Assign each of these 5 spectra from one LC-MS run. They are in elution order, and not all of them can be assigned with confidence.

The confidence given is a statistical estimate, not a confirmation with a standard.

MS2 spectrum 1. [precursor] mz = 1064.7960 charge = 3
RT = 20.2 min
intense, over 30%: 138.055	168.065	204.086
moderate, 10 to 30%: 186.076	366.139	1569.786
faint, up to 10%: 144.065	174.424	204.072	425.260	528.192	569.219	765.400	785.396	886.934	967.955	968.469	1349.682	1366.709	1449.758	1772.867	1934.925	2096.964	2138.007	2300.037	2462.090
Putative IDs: unknown

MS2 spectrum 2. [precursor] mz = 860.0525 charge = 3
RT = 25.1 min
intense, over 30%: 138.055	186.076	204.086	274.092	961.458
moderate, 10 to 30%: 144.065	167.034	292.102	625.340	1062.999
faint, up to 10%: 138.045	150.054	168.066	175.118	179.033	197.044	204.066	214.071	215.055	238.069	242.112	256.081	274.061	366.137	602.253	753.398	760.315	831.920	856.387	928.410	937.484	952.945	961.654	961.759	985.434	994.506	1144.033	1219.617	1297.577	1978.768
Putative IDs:
  SGDRGETGPAGPSGAPGPAGAR + O-linked sugar of composition HexNAc1Hex1NeuAc1 (+656.228 Da) (site open) [strong, 90%]
Peak labels:
ion	m/z
HexNAc fragment	138.06
HexNAc fragment	144.07
HexNAc-2H2O	168.07
y1	175.12
HexNAc-H2O	186.08
HexNAc	204.09
internal GPS	242.11
NeuAc-H2O	274.09
NeuAc	292.10
HexHexNAc	366.14
b6	602.25
y7	625.34
y9	753.40
b8	760.32
y19(2+)	831.92
b10	928.41
y11	937.48
Y0(2+)	961.46
b11	985.43
y12	994.51
Y1(2+)	1063.00
y15	1219.62
b15	1297.58

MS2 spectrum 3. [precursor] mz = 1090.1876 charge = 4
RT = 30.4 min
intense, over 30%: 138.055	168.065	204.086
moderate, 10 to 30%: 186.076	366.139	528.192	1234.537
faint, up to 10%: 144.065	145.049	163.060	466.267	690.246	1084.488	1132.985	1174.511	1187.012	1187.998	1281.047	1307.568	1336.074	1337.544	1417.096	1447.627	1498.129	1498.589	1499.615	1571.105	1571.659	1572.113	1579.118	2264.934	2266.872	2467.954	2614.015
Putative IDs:
  VC[+57.0215]SNDN[+2092.7452]KTFDSSC[+57.0215]HFFATK [strong, 90%]
Modified residues: carbamidomethylation on C2, an N-glycan of composition HexNAc4Hex7Fuc1 on N6 and carbamidomethylation on C13 | Formula: C176H273N31O92S2 | Monoisotopic mass: 4356.7078 Da
Peak labels:
ion	m/z
HexNAc fragment	138.06
HexNAc fragment	144.07
HexNAc-2H2O	168.07
HexNAc-H2O	186.08
HexNAc	204.09
HexHexNAc	366.14
y4	466.27
Hex2HexNAc	528.19
b6	690.25
y9	1084.49
Y0(2+)	1132.99
Y1(2+)	1234.54
Y1+Fuc(2+)	1307.57
Y2(2+)	1336.07
b12-18	1337.54
Y3(2+)	1417.10
y12	1447.63
Y4(2+)	1498.13
Y5(2+)	1579.12
Y0	2264.93

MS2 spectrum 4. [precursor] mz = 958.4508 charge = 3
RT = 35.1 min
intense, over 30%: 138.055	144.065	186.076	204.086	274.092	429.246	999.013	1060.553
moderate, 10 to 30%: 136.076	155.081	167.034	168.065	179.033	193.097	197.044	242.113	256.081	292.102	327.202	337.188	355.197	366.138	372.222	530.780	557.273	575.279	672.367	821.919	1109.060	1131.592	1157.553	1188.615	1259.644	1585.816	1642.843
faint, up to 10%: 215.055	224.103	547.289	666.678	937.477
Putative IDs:
  GYPGSIGPTGAAGAPGPHGSVGPAGK plus O-linked sugar of composition HexNAc1Hex1NeuAc1 (+656.228 Da), site not determined [strong, 90%]
Peak labels:
ion	m/z
imm(Y)	136.08
HexNAc fragment	138.06
HexNAc fragment	144.07
internal PG	155.08
HexNAc-2H2O	168.07
HexNAc-H2O	186.08
a2	193.10
HexNAc	204.09
internal PGS-18	224.10
internal PGS	242.11
NeuAc-H2O	274.09
NeuAc	292.10
y4-17	355.20
HexHexNAc	366.14
y4	372.22
y5	429.25
y12(2+)	530.78
a6	547.29
b6-18	557.27
b6	575.28
y8	672.37
y20(2+)	821.92
y24(2+)	999.01
y12	1060.55
Y0(2+)	1109.06
y13	1131.59
b14	1157.55
y14	1188.62
y15	1259.64
y19	1585.82
y20	1642.84

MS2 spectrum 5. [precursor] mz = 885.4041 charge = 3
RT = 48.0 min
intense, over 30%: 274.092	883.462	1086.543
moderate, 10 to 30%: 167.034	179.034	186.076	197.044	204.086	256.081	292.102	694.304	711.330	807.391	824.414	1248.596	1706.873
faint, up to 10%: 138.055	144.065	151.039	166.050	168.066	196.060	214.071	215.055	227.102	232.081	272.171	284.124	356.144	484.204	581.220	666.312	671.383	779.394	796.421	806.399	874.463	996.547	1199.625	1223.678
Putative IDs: unassigned

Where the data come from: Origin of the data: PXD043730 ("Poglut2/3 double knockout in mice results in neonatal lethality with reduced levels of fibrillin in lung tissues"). In terms of species, the sample is from Mus musculus. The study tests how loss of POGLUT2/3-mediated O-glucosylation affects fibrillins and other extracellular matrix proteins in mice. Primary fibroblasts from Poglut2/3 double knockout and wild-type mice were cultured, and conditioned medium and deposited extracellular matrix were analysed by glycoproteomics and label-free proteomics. The protease here was trypsin. Fragmentation by HCD; spectra measured on Q Exactive.